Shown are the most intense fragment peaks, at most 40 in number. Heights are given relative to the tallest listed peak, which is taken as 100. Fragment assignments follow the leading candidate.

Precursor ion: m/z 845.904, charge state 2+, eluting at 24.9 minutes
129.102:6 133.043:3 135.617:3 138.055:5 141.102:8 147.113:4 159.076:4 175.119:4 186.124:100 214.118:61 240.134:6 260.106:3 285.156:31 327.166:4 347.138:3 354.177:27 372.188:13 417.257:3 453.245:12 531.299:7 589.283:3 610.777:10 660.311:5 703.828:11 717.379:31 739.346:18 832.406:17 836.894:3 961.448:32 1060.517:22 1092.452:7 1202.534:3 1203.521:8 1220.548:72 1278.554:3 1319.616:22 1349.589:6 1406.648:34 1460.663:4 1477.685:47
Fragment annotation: [(147.113, "y1 +K"), (417.257, "y3 +NR"), (531.299, "y4 +N"), (717.379, "y5 +W"), (832.406, "y6 +D"), (961.448, "y7 +E"), (1060.517, "y8 +V"), (1220.548, "y9 +C(cam)"), (610.777, "y9 2+"), (1319.616, "y10 +V"), (660.311, "y10 2+"), (1406.648, "y11 +S"), (703.828, "y11 2+"), (1477.685, "y12 +A"), (739.346, "y12 2+"), (214.118, "b2 +(cam)-GV"), (285.156, "b3 +A"), (372.188, "b4 +S"), (129.102, "y1-H2O"), (1202.534, "y9-H2O"), (1203.521, "y9-NH3"), (1460.663, "y12-NH3"), (354.177, "b4-H2O"), (453.245, "b5-H2O"), (186.124, "a2"), (836.894, "parent-H2O 2+"), (159.076, "internal AS"), (260.106, "internal VC(cam)"), (347.138, "internal SVC(cam)"), (133.043, "Imm-C(cam)")]
ID: (cam)-GVASVC(cam)VEDWNNRK
Chance of being right: 70%
Runners-up: something else, 30%

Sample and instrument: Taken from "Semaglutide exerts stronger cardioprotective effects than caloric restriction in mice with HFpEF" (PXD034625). The specimen is from Mus musculus. The sample: material: blood plasma. Protease used: trypsin. Fragmented by HCD.